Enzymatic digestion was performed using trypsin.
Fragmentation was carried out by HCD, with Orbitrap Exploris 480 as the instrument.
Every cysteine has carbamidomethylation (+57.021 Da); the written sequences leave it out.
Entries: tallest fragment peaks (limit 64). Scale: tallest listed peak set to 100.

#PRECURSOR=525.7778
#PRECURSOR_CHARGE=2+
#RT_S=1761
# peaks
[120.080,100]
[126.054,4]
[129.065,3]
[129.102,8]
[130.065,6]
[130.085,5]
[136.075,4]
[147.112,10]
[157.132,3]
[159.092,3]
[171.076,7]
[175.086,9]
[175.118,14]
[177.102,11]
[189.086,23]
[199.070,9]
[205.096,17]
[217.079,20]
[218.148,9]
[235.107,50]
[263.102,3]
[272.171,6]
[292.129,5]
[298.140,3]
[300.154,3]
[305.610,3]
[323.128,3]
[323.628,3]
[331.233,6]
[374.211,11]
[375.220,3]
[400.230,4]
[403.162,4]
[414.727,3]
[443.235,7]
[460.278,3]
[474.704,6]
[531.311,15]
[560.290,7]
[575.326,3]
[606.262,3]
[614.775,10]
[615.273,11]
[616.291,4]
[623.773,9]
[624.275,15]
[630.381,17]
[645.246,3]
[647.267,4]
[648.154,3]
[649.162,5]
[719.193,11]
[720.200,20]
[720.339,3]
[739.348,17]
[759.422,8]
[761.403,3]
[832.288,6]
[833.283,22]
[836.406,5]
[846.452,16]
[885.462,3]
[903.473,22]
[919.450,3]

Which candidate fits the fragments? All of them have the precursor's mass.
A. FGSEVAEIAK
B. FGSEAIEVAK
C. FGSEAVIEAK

A. b and y ion matches: 11 for A, 8 for B and 9 for C.

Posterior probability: 99%
Explained peaks: immonium F 120.080; y1-H2O 129.102; y1-NH3 130.085; y1 147.112; a2 177.102; b2 205.096; y2 218.148; b3 292.129; EVA internal 300.154; y3 331.233; b4-H2O 403.162; y8-H2O++ 414.727; y9-H2O++ 443.235; y4 460.278; y5 531.311; y6 630.381; y7 759.422; y8 846.452; y9-H2O 885.462; y9 903.473